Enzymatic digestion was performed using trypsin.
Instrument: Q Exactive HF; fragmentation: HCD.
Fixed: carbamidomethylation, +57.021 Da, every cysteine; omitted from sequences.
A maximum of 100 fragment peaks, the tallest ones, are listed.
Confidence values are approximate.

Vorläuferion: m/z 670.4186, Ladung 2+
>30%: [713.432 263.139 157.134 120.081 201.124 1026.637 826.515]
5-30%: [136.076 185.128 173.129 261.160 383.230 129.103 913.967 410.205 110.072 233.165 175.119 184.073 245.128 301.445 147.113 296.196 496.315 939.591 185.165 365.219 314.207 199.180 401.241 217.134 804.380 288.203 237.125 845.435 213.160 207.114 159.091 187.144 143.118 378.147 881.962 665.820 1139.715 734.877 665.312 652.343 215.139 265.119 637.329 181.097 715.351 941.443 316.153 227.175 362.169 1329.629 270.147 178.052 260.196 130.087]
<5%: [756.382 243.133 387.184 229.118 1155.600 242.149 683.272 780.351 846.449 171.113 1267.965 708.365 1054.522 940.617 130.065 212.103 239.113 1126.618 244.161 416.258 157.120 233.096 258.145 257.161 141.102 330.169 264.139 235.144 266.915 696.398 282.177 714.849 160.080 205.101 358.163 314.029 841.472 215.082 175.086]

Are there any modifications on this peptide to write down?
No, nothing to report.

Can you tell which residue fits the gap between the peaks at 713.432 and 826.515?
The distance between the peaks is 113.083, which fits the residue mass of leucine or isoleucine (L/I), 113.084.

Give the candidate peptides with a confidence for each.
SLISLLPSILQR
Match confidence: very high

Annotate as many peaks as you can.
{"173.13": "a2", "175.12": "y1", "201.12": "b2", "296.20": "b3-H2O", "314.21": "b3", "383.23": "b4-H2O", "401.24": "b4", "416.26": "y3", "496.32": "b5-H2O", "696.40": "y6-NH3", "713.43": "y6", "826.52": "y7", "939.59": "y8", "1026.64": "y9", "1139.72": "y10"}

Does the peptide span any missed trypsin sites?
No site was missed.

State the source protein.
Alpha-ketoglutarate-dependent dioxygenase FTO isoform X1 (fto, A0AC58G545), residues 419 to 430.

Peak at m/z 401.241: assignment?
m/z 401.241 is labelled b4, which refers to the first 4 residues (SLIS), charge 1+.